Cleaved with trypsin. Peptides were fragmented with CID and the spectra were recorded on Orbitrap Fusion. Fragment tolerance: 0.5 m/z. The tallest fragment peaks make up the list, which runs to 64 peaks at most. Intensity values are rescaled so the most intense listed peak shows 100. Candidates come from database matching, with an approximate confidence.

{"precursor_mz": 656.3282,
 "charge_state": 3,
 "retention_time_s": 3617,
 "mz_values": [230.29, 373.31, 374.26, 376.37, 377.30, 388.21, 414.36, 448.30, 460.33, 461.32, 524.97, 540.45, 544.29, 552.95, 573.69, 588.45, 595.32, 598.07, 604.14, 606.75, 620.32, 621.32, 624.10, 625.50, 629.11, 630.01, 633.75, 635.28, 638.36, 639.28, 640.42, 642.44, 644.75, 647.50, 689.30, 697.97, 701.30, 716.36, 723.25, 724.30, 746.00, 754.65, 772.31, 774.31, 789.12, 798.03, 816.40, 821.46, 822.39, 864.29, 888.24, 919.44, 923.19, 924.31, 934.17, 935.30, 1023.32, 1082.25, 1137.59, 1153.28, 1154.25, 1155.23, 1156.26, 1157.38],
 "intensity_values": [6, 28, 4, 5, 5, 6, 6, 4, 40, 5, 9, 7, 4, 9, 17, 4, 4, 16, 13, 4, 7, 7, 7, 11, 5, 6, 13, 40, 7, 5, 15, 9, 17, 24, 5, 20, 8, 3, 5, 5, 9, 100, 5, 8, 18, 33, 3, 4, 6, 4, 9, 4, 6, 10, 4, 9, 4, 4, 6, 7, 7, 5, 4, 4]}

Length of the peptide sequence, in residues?
Its length is 15 residues.

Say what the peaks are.
373.31: y3; 701.30: y6; 772.31: y7; 919.44: y8; 540.45: y9++; 414.36: b2; 774.31: b5; 524.97: b7++; 598.07: b8++; 633.75: b9++; 697.97: b10++; 754.65: b11++; 798.03: b12++; 644.75: y11-H2O++; 789.12: b12-H2O++; 460.33: y4 or y8++; 888.24: b14-H2O++ or b6; 374.26: y3 isotope

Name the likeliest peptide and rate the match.
(tmt)-AISC(cam)LNC(cam)M(ox)AQLSPTR (very high, 99%)

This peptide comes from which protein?
Wolframin (WFS1, O76024), residues 844 to 858.

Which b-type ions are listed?
b2, b5, b7, b8, b9, b10, b11 and b12.